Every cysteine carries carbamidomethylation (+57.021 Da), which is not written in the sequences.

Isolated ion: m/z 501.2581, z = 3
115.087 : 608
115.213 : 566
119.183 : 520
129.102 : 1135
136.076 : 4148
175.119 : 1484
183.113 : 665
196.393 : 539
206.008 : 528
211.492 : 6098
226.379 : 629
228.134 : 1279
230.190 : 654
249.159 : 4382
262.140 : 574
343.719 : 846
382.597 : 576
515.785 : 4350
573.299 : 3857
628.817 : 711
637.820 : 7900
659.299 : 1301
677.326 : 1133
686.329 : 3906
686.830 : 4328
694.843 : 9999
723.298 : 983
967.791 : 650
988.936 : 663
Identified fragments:
- 175.119: y1
- 228.134: b2
- 343.719: y5^2+
- 515.785: y8^2+
- 573.299: y9^2+
- 628.817: y10-H2O^2+
- 637.820: y10^2+
- 686.329: y11-NH3^2+
- 686.830: y11-NH3^2+ isotope
- 694.843: y11^2+
Potential peptides:
#1 LNEDTQDRLIER | 99%
PTMs: none; Error: -0.5 ppm; From protein: ATP synthase subunit b (atpF, P27181); Residues: 160-171; Protein's organism: Synechocystis sp.; Measured neutral mass: 1500.752 Da

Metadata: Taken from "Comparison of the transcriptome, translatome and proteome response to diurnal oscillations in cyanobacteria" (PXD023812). The sample was sourced from Synechocystis sp. PCC 6803 substr. GT-I. Conditions of this sample: strain: PCC 6803 substrain GT-I; material: cells; medium: BG-11; setting: turbidostat photobioreactor, artificial day-night light regime, 7% CO2. The proteins had been digested by trypsin. Instrument = Q Exactive HF; fragmentation = HCD.